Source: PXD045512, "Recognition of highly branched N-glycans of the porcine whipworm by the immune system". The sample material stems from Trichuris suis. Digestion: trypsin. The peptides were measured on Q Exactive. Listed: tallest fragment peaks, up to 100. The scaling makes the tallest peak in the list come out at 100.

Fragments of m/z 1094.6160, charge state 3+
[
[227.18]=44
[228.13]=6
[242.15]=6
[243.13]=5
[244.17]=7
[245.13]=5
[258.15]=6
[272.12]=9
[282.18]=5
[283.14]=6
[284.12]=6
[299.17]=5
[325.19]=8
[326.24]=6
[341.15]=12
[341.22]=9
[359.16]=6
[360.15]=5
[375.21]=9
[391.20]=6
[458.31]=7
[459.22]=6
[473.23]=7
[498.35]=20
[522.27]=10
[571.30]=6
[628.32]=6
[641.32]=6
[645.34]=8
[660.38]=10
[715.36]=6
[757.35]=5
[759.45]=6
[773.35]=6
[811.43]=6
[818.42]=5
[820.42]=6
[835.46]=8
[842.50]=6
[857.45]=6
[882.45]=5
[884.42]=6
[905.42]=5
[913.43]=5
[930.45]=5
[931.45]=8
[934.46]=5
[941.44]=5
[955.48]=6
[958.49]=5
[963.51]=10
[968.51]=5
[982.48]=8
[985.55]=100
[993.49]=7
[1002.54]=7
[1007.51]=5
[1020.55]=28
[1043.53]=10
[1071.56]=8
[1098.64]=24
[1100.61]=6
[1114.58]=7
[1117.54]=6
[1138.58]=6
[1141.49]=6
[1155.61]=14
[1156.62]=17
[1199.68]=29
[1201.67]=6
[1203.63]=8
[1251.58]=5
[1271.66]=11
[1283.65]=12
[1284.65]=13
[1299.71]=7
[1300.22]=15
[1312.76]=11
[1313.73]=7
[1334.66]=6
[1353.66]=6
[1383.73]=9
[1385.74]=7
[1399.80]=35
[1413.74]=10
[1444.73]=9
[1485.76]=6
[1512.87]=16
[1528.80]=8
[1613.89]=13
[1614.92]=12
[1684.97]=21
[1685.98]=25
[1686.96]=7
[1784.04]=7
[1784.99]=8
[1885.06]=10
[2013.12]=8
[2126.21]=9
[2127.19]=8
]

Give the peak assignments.
227.18 (b2); 244.17 (y2); 272.12 (int(VGD)); 299.17 (int(NAI)); 326.24 (b3); 341.22 (y3); 359.16 (int(VGDS)); 360.15 (int(SSNA)); 645.34 (int(PEVYR)); 660.38 (y5); 759.45 (y6); 955.48 (b10-17); 968.51 (y8-17); 985.55 (y8); 1043.53 (b11); 1098.64 (y9); 1156.62 (b12); 1199.68 (y10); 1299.71 (y24^2+); 1300.22 (y24^2+ M+1); 1312.76 (y11); 1399.80 (y12); 1512.87 (y13); 1684.97 (y15); 1685.98 (y15 M+1); 1784.04 (y16); 1885.06 (y17); 2013.12 (y18); 2126.21 (y19)

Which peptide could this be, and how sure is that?
LIVGDSVSSNAILQTVATLSLTLPEVYRPPK
Probability correct: 0.99

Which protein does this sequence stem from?
Dolichyl-diphosphooligosaccharide--protein glycosyltransferase subunit 2 (M513_10335, A0A085LUY4), residues 955 to 985; the same sequence is also encoded elsewhere (other genes: 1).

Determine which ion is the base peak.
The ion y8 gives the peak at m/z 985.55; it corresponds to the last 8 residues (PEVYRPPK), charge 1+.

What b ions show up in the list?
b2, b3, b11 and b12.